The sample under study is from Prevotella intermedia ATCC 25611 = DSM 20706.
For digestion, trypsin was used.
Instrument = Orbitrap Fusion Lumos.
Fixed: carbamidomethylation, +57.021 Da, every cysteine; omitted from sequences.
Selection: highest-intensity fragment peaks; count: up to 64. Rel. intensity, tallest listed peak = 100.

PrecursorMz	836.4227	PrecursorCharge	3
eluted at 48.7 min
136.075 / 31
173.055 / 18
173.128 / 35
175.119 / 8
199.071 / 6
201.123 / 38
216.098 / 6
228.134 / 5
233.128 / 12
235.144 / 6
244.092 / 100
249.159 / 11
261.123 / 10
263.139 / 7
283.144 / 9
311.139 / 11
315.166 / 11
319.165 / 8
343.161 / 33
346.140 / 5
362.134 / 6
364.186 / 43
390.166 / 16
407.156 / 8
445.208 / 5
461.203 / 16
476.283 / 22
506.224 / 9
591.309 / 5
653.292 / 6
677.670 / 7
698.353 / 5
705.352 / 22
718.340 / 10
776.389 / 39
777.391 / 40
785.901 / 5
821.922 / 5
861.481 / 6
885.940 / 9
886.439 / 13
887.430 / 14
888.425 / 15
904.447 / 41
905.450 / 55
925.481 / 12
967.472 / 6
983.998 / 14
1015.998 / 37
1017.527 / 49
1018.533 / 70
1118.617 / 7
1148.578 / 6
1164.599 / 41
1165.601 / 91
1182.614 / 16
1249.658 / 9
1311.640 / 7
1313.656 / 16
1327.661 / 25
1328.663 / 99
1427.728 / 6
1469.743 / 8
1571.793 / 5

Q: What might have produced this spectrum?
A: TVYLPYEATGVMGSIGGIKEM[+15.9949]FK [0.99]

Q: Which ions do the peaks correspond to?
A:
y(5) 698.35
y(8) 925.48
y(11) 1182.61
y(12) 1313.66
y(14) 1469.74
y(15)^2+ 785.90
y(17)^2+ 885.94
y(18)^2+ 967.47
y(19)^2+ 1016.00
b(2) 201.12
b(3) 364.19
y(8)-CH4SO 861.48
y(11)-CH4SO 1118.62
y(11)-H2O 1164.60
y(12)-CH4SO 1249.66
y(15)-NH3^2+ 777.39
y(19)-CH4SO^2+ 984.00
a(2) 173.13
int. IGG 228.13
int. GSIG 315.17
int. PYE 390.17
int. PYEA 461.20
imm Y 136.08
y(17)^2+ M+1 886.44

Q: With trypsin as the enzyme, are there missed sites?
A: 1 missed: after K19.

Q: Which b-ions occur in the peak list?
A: b2 and b3.